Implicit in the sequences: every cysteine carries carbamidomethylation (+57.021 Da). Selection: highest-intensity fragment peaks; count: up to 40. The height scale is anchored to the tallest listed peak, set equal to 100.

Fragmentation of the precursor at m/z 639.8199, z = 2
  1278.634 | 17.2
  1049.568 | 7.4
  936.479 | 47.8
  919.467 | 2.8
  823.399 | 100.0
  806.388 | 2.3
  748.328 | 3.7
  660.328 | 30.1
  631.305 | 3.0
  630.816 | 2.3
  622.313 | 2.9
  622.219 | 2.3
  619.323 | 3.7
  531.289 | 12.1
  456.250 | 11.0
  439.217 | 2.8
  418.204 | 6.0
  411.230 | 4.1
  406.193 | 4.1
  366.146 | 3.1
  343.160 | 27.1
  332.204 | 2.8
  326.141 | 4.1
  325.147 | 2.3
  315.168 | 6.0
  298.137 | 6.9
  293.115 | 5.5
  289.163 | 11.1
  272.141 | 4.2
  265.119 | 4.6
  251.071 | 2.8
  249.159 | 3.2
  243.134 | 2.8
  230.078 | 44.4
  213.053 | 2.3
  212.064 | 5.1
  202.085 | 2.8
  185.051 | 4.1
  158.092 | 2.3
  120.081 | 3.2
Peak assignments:
289.16 → y2
418.20 → y3
531.29 → y4
660.33 → y5
823.40 → y6
936.48 → y7
1049.57 → y8
230.08 → b2
343.16 → b3
456.25 → b4
158.09 → y1-NH3
272.14 → y2-NH3
919.47 → y7-NH3
212.06 → b2-H2O
213.05 → b2-NH3
325.15 → b3-H2O
326.14 → b3-NH3
439.22 → b4-NH3
202.09 → a2
315.17 → a3
630.82 → precursor-H2O^2
631.31 → precursor-NH3^2
1278.63 → precursor
243.13 → internal-EL
265.12 → internal-YE-CO
293.12 → internal-YE
Top candidate: DNLLYELENR
Confidence in the match: 0.99
Next best: n/a
Modified residues: none | Cleavages seen: 7 of 9 | Neutral mass: 1277.625 Da | Order not shown by the fragments: D1-N2, N9-R10

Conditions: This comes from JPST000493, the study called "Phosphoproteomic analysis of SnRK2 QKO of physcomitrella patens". The sample: organism: Physcomitrella patens. Enzyme used for proteolysis: trypsin. The instrument used was TripleTOF 5600.